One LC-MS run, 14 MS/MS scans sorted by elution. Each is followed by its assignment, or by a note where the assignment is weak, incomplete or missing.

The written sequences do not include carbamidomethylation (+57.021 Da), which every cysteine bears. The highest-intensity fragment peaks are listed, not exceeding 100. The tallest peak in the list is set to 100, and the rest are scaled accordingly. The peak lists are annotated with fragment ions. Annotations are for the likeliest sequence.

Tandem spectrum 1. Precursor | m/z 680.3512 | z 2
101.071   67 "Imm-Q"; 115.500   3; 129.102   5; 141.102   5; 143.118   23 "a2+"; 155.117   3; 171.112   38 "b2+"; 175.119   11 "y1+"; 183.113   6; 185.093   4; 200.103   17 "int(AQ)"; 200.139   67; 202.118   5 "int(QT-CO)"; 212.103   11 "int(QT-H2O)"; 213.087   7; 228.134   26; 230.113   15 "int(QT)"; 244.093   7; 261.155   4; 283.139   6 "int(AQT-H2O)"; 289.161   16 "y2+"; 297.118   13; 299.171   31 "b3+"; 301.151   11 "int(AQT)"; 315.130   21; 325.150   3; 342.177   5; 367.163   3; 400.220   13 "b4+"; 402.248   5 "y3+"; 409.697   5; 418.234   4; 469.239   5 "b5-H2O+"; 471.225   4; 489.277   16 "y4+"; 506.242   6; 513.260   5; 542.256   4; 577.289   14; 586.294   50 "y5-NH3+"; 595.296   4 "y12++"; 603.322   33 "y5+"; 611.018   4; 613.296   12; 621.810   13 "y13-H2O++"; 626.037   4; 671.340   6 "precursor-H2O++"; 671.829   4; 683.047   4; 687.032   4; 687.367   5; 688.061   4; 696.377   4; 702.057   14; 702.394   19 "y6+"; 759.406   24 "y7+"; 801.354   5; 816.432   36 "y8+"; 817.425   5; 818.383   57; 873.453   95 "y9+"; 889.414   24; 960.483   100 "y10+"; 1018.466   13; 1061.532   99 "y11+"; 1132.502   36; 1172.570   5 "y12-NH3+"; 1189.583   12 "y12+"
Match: VAQTSGGGVNSINR
Confidence: almost certain, 99%
Likely interfering peptide: NINEAPSQNMNK [z=2] - 228.134 -> b2+; 261.155 -> y2+; 342.177 -> b3+; 506.242 -> y4+; 542.256 -> b5+; 818.383 -> y7+; 889.414 -> y8+; 1018.466 -> y9+; 1132.502 -> y10+

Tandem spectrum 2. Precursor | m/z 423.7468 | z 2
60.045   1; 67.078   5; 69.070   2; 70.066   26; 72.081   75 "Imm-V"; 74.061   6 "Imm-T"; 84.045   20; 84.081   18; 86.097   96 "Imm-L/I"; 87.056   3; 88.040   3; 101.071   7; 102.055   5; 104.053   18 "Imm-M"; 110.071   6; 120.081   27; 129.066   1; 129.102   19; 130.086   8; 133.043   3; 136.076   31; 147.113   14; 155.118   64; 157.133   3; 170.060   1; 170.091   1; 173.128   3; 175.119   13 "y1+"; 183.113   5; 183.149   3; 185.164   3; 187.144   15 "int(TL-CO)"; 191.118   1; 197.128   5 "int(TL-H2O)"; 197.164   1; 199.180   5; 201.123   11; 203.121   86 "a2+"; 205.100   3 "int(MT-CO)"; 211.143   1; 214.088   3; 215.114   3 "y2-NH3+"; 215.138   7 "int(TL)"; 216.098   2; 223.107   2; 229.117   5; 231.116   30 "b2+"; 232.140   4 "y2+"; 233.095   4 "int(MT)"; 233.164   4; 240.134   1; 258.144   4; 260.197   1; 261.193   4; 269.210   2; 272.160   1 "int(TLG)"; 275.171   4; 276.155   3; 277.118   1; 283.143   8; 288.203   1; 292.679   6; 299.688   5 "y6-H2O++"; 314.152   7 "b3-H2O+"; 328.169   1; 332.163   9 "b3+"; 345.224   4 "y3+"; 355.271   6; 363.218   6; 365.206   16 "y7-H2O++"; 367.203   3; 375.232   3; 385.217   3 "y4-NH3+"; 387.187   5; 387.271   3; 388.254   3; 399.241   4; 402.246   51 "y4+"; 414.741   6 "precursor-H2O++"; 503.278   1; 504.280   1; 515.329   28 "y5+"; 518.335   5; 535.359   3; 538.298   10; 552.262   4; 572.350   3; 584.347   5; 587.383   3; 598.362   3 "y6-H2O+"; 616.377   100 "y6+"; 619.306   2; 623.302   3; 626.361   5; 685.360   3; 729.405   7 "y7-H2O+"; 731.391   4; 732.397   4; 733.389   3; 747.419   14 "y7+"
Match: VMTLGLGR
Confidence: almost certain, 99%
Likely interfering peptide: LDLDIGAK [z=2] - 147.113 -> y1+; 229.117 -> b2+; 275.171 -> y3+; 388.254 -> y4+; 503.278 -> y5+; 731.391 -> y7+

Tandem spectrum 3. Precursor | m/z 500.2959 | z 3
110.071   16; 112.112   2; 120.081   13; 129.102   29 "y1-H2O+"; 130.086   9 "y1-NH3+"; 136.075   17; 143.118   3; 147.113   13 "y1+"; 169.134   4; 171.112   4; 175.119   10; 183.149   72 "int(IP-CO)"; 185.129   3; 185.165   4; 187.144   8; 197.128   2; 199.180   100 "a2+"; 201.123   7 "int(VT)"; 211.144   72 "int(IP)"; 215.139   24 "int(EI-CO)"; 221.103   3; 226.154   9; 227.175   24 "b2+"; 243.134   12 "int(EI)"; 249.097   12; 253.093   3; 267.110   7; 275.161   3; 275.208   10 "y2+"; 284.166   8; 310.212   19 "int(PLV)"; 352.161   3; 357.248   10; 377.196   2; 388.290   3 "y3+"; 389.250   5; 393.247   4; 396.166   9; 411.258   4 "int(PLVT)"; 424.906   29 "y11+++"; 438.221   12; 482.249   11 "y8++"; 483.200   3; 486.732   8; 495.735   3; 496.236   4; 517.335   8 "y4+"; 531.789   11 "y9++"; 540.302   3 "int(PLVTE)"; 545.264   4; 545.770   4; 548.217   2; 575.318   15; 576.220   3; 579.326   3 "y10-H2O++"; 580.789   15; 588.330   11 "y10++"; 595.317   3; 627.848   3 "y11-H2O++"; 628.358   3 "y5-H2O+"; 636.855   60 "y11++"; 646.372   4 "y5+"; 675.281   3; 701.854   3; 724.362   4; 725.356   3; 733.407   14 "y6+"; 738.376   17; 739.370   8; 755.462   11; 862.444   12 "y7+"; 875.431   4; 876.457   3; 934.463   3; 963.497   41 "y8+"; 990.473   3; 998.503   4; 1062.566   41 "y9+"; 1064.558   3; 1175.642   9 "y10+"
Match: IIPLVTESEEIKK
Confidence: almost certain, 99%

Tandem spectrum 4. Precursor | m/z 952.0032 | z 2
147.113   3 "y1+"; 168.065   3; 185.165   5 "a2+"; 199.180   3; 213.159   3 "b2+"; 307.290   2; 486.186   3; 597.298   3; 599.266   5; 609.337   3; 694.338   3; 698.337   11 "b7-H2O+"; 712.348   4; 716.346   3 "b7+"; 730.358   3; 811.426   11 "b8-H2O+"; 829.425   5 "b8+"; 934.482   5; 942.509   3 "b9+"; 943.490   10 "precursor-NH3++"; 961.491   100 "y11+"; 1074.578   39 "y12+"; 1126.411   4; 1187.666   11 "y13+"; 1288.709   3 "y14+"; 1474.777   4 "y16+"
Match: LVSEGETILPGGSTGSIASK
Confidence: highly likely, 90%

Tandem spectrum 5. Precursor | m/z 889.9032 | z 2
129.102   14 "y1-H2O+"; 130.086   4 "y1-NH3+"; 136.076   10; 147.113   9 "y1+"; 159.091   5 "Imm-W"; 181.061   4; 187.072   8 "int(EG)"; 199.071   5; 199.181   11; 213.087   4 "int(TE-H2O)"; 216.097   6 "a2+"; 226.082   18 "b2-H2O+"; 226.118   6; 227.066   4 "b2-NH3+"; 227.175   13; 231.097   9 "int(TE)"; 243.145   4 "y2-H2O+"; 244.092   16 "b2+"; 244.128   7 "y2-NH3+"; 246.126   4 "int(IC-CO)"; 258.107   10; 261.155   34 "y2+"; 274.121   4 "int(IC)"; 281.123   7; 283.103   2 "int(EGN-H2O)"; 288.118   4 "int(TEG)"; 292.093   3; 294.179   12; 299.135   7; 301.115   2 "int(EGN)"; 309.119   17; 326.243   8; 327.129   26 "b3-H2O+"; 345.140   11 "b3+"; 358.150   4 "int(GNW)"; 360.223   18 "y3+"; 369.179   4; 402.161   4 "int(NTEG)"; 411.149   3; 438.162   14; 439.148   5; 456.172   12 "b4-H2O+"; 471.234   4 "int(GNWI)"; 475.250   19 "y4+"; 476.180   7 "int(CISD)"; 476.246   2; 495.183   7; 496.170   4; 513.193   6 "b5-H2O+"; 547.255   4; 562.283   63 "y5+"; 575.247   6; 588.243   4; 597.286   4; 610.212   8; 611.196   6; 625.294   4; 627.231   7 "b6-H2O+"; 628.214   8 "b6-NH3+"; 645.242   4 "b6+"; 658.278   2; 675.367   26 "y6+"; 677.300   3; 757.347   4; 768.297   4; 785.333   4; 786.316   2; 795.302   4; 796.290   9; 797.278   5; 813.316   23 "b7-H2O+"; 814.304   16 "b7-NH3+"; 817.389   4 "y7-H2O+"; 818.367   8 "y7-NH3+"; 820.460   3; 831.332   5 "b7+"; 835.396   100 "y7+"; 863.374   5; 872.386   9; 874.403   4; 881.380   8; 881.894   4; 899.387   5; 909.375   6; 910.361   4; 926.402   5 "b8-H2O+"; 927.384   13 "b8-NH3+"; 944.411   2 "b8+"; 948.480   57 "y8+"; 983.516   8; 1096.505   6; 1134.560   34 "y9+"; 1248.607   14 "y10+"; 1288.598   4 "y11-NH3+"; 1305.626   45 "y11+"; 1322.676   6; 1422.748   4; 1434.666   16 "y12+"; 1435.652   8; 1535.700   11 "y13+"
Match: ENTEGNWICISDVNK
Confidence: almost certain, 99%

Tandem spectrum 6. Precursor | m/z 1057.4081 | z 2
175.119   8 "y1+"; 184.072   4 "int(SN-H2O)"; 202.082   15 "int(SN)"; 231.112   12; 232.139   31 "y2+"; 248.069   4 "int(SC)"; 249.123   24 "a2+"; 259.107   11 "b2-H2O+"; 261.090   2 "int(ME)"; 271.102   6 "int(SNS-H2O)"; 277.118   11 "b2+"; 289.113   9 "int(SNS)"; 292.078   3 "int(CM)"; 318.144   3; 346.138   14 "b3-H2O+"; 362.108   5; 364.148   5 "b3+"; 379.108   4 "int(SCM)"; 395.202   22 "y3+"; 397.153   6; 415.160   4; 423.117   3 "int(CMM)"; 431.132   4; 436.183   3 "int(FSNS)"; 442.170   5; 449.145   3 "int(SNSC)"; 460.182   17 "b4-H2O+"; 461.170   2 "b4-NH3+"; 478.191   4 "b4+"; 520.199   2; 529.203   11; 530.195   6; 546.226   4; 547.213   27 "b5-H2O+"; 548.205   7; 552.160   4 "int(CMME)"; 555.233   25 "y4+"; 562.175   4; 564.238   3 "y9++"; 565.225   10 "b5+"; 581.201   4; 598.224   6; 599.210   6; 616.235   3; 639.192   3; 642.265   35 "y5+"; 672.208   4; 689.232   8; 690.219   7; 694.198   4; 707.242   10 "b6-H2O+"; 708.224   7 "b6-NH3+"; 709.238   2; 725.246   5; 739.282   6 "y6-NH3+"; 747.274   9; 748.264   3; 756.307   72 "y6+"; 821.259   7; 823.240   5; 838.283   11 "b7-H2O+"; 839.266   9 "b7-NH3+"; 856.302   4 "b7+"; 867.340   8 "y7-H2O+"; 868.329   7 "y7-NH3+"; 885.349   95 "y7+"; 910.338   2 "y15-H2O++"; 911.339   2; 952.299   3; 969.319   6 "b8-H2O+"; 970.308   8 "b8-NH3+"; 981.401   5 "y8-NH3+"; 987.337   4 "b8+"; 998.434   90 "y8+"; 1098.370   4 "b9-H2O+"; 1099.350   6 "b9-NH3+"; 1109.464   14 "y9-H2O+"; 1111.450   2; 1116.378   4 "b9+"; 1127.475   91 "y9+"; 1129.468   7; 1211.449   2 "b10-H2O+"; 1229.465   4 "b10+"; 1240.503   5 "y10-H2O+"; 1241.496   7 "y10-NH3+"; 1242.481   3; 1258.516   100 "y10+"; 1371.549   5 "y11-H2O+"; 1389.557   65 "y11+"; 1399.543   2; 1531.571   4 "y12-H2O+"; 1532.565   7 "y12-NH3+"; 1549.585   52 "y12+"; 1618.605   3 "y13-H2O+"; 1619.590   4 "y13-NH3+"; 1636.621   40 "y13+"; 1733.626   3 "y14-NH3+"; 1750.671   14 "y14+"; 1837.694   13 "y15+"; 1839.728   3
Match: EFSNSCMMELENSCYGR
Confidence: almost certain, 99%

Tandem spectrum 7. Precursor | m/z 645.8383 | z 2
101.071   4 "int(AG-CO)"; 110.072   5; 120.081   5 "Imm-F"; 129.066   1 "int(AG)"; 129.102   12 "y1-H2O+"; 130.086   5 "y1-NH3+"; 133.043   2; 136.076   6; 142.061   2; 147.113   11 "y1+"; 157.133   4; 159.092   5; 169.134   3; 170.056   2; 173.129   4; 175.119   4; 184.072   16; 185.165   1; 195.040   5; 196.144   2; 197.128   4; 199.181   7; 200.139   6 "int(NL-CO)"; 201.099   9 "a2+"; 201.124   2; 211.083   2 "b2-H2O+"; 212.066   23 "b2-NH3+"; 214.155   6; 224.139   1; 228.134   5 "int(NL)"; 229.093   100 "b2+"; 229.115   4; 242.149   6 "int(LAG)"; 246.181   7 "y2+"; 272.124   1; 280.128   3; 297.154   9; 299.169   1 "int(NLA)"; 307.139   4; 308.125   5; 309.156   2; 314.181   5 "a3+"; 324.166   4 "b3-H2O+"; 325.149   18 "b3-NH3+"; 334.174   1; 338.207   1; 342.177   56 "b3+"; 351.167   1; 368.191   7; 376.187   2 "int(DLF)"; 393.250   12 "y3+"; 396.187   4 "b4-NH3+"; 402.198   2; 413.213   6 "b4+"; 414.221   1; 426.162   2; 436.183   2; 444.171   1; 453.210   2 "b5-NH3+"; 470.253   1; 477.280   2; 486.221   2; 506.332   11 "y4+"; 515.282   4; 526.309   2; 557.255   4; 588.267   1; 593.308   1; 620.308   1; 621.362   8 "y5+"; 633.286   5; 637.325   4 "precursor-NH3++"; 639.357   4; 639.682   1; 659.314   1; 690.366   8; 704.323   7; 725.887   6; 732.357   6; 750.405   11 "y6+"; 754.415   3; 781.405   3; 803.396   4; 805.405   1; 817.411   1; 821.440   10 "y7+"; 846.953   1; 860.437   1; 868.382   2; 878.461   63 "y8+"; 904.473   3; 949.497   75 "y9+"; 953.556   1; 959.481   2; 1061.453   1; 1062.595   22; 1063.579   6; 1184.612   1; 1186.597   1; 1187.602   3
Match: NNLAGAEDLFVK
Confidence: almost certain, 99%

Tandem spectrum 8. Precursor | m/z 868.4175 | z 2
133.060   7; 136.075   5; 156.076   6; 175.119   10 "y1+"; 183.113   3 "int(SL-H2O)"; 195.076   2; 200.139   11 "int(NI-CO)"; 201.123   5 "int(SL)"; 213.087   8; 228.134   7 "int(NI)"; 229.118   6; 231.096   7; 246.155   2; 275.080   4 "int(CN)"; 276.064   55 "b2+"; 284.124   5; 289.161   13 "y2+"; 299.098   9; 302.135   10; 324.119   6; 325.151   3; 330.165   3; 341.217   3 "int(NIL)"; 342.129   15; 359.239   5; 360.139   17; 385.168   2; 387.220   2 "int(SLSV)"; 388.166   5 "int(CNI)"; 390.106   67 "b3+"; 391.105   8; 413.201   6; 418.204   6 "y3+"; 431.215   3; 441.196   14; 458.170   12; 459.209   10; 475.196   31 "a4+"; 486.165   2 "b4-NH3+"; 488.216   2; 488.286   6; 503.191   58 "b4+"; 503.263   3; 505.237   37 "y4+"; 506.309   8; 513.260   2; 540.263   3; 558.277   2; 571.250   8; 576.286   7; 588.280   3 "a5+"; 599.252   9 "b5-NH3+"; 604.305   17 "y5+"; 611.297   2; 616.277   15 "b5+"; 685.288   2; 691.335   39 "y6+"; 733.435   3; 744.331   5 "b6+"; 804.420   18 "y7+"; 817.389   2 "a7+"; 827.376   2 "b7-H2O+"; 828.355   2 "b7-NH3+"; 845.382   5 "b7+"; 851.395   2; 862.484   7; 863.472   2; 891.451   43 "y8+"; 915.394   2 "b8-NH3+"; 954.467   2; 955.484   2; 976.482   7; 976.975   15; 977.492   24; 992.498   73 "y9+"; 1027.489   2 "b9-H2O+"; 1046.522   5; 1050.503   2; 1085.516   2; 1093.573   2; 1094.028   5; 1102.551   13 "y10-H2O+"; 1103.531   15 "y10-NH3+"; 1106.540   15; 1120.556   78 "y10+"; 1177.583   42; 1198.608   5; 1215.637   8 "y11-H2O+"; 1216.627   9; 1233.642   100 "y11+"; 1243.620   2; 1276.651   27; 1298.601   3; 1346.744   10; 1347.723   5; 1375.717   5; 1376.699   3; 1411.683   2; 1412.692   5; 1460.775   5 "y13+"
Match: DCNILQTSLSVSENR
Confidence: almost certain, 99%

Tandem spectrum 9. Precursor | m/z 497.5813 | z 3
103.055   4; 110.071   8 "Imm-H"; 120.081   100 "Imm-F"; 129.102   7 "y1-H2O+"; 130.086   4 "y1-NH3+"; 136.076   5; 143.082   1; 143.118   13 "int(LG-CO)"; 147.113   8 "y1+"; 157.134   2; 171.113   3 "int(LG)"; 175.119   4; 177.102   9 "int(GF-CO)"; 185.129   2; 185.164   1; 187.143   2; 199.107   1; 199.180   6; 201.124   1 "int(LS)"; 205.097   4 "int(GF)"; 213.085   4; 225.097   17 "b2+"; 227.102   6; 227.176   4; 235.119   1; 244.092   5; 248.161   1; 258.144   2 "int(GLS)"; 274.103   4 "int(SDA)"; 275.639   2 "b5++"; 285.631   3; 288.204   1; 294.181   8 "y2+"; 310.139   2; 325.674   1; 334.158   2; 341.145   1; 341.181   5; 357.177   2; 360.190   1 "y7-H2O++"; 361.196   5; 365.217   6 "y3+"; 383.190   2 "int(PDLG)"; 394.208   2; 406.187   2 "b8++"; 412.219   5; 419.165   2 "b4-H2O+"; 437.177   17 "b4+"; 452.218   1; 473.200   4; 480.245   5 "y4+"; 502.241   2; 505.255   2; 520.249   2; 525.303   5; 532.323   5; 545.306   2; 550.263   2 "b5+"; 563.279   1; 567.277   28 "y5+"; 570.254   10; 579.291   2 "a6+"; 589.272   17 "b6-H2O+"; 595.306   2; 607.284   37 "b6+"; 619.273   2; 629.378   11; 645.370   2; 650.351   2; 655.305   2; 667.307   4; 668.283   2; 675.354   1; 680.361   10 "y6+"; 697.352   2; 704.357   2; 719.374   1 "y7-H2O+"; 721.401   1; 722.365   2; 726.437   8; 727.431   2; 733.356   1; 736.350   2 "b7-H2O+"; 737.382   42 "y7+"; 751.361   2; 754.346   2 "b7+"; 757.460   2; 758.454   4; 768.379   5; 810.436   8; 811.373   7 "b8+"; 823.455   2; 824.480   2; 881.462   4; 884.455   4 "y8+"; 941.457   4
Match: HSPDLGFGLSDAFK
Confidence: almost certain, 99%
Likely interfering peptide: DPYPPPPPPPFLR [z=3] - 175.119 -> y1+; 213.085 -> b2+; 288.204 -> y2+; 473.200 -> b4+; 532.323 -> y4+; 570.254 -> b5+; 629.378 -> y5+; 667.307 -> b6+

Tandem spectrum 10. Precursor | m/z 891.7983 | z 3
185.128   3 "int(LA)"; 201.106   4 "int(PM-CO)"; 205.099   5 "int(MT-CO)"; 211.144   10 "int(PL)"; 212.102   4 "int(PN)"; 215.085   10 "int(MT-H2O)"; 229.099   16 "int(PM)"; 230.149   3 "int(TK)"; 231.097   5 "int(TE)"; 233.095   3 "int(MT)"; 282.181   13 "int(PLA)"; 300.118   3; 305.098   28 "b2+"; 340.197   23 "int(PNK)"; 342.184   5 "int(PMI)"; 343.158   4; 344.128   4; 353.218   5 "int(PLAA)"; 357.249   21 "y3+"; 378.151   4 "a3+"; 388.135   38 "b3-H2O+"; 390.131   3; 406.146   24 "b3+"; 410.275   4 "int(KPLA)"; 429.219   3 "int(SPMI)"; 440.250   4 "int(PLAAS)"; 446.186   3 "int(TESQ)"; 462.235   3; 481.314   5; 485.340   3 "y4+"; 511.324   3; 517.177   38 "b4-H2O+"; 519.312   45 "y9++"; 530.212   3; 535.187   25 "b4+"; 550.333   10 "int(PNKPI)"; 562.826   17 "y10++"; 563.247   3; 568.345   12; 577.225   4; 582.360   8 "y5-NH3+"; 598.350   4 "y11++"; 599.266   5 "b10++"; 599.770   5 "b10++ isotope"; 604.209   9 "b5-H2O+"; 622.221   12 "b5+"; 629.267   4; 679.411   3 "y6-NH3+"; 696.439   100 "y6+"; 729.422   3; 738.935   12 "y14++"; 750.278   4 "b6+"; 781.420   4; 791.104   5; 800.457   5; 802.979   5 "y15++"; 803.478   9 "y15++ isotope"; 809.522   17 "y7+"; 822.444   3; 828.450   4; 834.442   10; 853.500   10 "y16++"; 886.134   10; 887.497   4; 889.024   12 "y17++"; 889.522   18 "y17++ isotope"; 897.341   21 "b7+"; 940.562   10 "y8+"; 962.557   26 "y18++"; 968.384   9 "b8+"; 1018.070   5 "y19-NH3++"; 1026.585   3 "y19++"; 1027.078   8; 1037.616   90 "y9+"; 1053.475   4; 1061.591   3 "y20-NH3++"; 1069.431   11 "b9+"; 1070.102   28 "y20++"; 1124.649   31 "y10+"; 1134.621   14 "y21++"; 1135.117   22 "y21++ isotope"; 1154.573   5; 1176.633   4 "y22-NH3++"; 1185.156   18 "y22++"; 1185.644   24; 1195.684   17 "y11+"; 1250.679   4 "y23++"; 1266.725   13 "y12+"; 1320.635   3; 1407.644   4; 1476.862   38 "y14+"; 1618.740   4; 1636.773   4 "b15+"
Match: (ac)-MMTESQFATKPLAASPMIPNKPIK
Confidence: almost certain, 99%

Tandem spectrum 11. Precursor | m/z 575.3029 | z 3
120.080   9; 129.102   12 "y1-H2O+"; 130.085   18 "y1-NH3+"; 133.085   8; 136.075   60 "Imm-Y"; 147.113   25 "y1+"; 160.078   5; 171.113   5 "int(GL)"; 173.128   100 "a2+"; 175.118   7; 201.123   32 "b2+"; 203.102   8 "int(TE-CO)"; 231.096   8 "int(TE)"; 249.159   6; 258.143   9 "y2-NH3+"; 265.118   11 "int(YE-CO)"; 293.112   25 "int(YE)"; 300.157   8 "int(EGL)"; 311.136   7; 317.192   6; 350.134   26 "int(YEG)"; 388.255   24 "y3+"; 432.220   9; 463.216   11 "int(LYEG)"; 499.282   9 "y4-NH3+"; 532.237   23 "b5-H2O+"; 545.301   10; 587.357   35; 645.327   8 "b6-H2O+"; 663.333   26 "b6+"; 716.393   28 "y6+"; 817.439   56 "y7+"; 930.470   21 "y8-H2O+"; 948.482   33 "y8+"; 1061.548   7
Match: SLYEGLIMTEAQLQK
Confidence: almost certain, 99%

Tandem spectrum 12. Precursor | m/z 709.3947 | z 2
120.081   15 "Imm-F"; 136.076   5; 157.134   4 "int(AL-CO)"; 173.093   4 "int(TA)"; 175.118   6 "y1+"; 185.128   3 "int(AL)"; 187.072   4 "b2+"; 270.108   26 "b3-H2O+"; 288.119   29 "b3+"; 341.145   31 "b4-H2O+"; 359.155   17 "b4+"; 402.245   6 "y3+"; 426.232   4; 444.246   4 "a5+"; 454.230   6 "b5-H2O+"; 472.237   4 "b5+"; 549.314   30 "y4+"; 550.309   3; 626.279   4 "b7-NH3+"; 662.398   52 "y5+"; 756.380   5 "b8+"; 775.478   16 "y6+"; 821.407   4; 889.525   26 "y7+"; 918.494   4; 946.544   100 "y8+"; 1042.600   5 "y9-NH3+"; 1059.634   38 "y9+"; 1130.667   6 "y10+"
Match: ADTALGNIIFNIR
Confidence: almost certain, 99%

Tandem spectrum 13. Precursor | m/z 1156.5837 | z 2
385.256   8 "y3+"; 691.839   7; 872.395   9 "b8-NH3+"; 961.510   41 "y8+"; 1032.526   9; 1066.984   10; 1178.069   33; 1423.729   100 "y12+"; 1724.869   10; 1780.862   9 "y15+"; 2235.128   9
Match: SPSIFGNWPFFAPSQTYPIR
Confidence: about even, 60%

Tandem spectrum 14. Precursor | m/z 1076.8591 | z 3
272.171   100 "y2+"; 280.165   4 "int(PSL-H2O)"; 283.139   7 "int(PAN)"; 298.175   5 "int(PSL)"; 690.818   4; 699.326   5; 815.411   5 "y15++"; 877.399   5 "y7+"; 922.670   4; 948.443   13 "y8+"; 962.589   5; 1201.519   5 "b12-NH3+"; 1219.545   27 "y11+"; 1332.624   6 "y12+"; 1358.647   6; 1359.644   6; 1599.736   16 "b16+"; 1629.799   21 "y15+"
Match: TTPSNTGITESEPANVPSLIGDVADDLFDPR
Confidence: about even, 60%

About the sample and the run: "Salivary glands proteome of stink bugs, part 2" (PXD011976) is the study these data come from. Sample origin: Nezara viridula. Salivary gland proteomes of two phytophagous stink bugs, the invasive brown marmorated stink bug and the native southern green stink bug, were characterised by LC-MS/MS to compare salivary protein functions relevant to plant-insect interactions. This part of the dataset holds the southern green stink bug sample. Experimental condition: material: salivary glands; sex and stage: mature female; extract: soluble protein extract, trypsin digest. Digestion: trypsin. Which instrument? Q Exactive Plus.